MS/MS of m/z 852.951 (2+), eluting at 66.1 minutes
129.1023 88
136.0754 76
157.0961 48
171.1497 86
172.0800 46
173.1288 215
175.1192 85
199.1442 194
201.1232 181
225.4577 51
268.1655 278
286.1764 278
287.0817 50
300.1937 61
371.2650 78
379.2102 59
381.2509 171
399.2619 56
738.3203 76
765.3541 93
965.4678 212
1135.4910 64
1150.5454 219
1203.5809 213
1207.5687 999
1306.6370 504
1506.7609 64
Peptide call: VVSIVGGQSIEEQGFR 99%
Molecular formula: C74H121N21O25; Calculated monoisotopic mass: 1703.8842 Da; Intensity explained: 87%; Measured neutral mass: 1703.887 Da; Residues the ladder does not order: G7-Q8, S9-I10, E11-Q13, G14-F15
Assignments: 175.1192 (y1); 379.2102 (y3); 765.3541 (y6); 965.4678 (y8); 1150.5454 (y10); 1207.5687 (y11); 1306.6370 (y12); 1506.7609 (y14); 199.1442 (b2); 286.1764 (b3); 399.2619 (b4); 268.1655 (b3-H2O); 381.2509 (b4-H2O); 171.1497 (a2); 371.2650 (a4); 129.1023 (int. VG-CO); 157.0961 (int. VG); 173.1288 (int. SI-CO); 201.1232 (int. SI); 300.1937 (int. VSI)

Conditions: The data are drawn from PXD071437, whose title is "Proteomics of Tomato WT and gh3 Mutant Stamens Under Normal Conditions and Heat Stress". Sample species: Solanum lycopersicum. Conditions of this sample: strain: Micro-Tom; material: stamens from 10 mm floral buds. The peptides come from proteins digested with trypsin. Mass spectrometer: Q Exactive.